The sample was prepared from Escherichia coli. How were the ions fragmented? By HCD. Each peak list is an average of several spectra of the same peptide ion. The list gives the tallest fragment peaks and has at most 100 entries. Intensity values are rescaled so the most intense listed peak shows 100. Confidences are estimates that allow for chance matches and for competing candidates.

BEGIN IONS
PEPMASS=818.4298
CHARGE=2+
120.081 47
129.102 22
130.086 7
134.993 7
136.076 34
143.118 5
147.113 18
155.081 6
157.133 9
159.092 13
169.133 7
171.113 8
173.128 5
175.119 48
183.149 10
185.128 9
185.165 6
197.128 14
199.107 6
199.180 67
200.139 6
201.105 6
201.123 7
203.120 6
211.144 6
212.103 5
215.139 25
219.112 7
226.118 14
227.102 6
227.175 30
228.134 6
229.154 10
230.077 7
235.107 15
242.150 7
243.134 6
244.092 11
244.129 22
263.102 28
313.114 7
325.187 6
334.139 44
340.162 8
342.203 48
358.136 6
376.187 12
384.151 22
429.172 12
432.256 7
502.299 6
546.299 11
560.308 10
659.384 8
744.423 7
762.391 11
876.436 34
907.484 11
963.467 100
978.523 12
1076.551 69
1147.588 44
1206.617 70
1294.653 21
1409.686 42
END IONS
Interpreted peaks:
| m/z | ion |
|---|---|
| 175.119 | y1 |
| 432.256 | y4 |
| 546.299 | y5 |
| 659.384 | y6 |
| 762.391 | y7 |
| 876.436 | y8 |
| 963.467 | y9 |
| 1076.551 | y10 |
| 1147.588 | y11 |
| 1294.653 | y12 |
| 1409.686 | y13 |
| 227.175 | b2 |
| 342.203 | b3 |
| 560.308 | b5 |
| 199.180 | a2 |
| 143.118 | internal-GI-CO |
| 157.133 | internal-AL-CO |
| 171.113 | internal-GI |
| 173.128 | internal-LS-CO |
| 185.128 | internal-AL |
| 200.139 | internal-IN-CO |
| 201.123 | internal-LS |
| 219.112 | internal-FA |
| 228.134 | internal-IN |
| 235.107 | internal-DF-CO |
| 263.102 | internal-DF |
| 334.139 | internal-DFA |
| 376.187 | internal-IDF |
| 120.081 | imm(F) |
Plausible peptides:
1. IIDFALSNCINSGIR (almost certain)
Chemical formula: C71H118N20O22S | Order taken from the database: S12-I14